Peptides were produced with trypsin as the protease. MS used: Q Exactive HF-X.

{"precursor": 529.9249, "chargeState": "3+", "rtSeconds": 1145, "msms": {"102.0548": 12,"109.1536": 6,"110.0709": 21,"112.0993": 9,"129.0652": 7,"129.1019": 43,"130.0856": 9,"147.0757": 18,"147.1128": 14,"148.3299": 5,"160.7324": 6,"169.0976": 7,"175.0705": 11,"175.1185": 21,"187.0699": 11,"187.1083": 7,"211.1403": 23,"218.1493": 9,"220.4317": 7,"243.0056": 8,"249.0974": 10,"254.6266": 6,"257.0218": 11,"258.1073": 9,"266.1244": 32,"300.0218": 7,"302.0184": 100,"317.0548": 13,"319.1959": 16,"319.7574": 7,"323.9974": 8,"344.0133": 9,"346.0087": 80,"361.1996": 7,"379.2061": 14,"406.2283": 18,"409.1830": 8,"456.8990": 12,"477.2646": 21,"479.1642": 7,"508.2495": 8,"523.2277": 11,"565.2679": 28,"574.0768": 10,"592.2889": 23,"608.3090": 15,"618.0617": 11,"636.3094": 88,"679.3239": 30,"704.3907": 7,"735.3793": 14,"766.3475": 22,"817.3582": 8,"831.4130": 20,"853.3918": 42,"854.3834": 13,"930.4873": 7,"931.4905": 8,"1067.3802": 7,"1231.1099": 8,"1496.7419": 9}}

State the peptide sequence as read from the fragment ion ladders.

Precursor (3+) at m/z 529.9249: neutral mass 1586.753 Da.

y series (read from the C-terminus; start 19.018, water plus a proton):
y1 147.1128: +128.0950 = K
y2 218.1493: +71.0365 = A
y3 319.1959: +101.0466 = T
y4 406.2283: +87.0324 = S
y5 477.2646: +71.0363 = A
y6 592.2889: +115.0243 = D
y7 679.3239: +87.0350 = S
y8 766.3475: +87.0236 = S
y9 853.3918: +87.0443 = S
Remaining mass between the last y ion and MH+: 734.37 = an unresolved gap

b series (read from the N-terminus; start 1.007, a proton):
b2 266.1244: +265.1171 = maybe H + Q; order not shown
b3 379.2061: +113.0817 = L/I
b4 508.2495: +129.0434 = E
b5 565.2679: +57.0184 = G
b6 636.3094: +71.0415 = A
b7 735.3793: +99.0699 = V

Partial sequence: {265.1171}LEGAVSSSDASTAK. L stands for leucine or isoleucine, which have the same mass.

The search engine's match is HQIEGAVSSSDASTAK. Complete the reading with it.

The gap of 265.1171 is HQ, calculated 265.117.
The whole peptide comes to 1586.754 Da, against 1586.753 measured.

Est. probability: 99%
Annotated peaks:
y1	147.1128
y2	218.1493
y3	319.1959
y4	406.2283
y5	477.2646
y6	592.2889
y7	679.3239
y8	766.3475
y9	853.3918
b2	266.1244
b3	379.2061
b4	508.2495
b4++	254.6266
b5	565.2679
b6	636.3094
b7	735.3793
y1-H2O	129.1019
y1-NH3	130.0856
b2-NH3	249.0974
b3-H2O	361.1996
a6	608.3090
int GA	129.0652
int SS-CO	147.0757
int VS-H2O	169.0976
int SS	175.0705
int EG	187.0699
int VS	187.1083
int EGA	258.1073
immonium E	102.0548
immonium H	110.0709